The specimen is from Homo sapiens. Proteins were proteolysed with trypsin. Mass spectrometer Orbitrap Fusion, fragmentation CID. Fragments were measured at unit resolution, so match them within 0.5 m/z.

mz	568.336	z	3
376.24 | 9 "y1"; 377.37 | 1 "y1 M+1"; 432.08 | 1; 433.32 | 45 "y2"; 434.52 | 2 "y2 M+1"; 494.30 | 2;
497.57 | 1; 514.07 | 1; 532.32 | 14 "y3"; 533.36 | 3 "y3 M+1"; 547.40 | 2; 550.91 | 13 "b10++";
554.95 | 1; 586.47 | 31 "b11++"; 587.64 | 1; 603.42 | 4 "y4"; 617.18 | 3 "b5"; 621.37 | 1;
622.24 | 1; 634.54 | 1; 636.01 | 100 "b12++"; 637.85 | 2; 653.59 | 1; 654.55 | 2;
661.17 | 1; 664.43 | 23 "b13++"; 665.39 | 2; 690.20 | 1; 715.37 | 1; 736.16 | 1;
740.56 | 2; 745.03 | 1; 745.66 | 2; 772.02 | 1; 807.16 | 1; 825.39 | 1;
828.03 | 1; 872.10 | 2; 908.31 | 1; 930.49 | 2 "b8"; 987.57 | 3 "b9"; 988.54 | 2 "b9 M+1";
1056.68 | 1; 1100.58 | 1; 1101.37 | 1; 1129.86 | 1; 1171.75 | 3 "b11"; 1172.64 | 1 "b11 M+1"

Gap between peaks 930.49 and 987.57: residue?
For a gap of 57.08, the match is glycine (G), with residue mass 57.02.

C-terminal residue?
Lysine, written K.

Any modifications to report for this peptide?
Yes, it carries carbamidomethylation on C4 and a TMT 6/10/11-plex tag on K14.

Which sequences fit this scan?
TIEC(cam)ISLIGLAVGK(tmt)
Reliability: 0.99

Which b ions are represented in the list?
b5, b8, b9, b10, b11, b12 and b13.

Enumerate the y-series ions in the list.
y1, y2, y3 and y4.